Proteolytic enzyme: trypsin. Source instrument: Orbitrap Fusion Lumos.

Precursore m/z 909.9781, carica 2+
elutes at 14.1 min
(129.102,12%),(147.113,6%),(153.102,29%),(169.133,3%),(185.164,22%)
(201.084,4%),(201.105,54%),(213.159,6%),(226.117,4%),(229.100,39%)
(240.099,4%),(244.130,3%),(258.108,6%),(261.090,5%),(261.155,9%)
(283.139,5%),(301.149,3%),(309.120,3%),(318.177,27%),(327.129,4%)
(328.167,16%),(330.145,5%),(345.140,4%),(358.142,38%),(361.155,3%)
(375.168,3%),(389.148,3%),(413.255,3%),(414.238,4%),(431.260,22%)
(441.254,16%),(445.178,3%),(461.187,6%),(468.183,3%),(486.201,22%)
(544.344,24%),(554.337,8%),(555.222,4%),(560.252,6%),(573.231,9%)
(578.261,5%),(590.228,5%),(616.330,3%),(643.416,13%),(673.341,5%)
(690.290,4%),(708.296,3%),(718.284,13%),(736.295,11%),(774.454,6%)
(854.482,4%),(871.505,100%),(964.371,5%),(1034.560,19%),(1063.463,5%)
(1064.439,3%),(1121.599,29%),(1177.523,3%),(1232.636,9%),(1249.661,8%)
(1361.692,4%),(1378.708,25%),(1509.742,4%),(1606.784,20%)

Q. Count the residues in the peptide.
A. It has 16 residues.

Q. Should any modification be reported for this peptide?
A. Modifications to report: none.

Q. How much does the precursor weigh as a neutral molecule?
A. The m/z less the proton mass (1.00728), all multiplied by 2, is 1817.942 Da.

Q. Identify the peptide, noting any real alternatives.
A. IVPMEQSYPMVLLGNK
Reliability: high

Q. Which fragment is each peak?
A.
129.102  y1-H2O
147.113  y1
185.164  a2
201.105  int PM-CO
213.159  b2
229.100  int PM
240.099  int EQ-H2O
244.130  y2-NH3
258.108  int EQ
261.090  int ME
261.155  y2
301.149  y3-NH3
318.177  y3
327.129  int EQS-H2O
328.167  int VPM
345.140  int EQS
358.142  int PME
389.148  int MEQ
413.255  a4
414.238  y4-NH3
431.260  y4
441.254  b4
486.201  int PMEQ
544.344  y5
554.337  int PMVLL
573.231  int PMEQS
616.330  y11-H2O++
643.416  y6
736.295  int PMEQSY
774.454  y7
854.482  y8-NH3
871.505  y8
1034.560  y9
1121.599  y10
1232.636  y11-NH3
1249.661  y11
1378.708  y12
1509.742  y13
1606.784  y14

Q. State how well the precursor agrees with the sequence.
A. The error is -0.2 ppm, given a calculated m/z of 909.9783.

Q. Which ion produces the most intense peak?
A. It is y8 at m/z 871.505: the last 8 residues (PMVLLGNK), charge 1+.

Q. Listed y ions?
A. y1, y2, y3, y4, y5, y6, y7, y8, y9, y10, y11, y12, y13 and y14.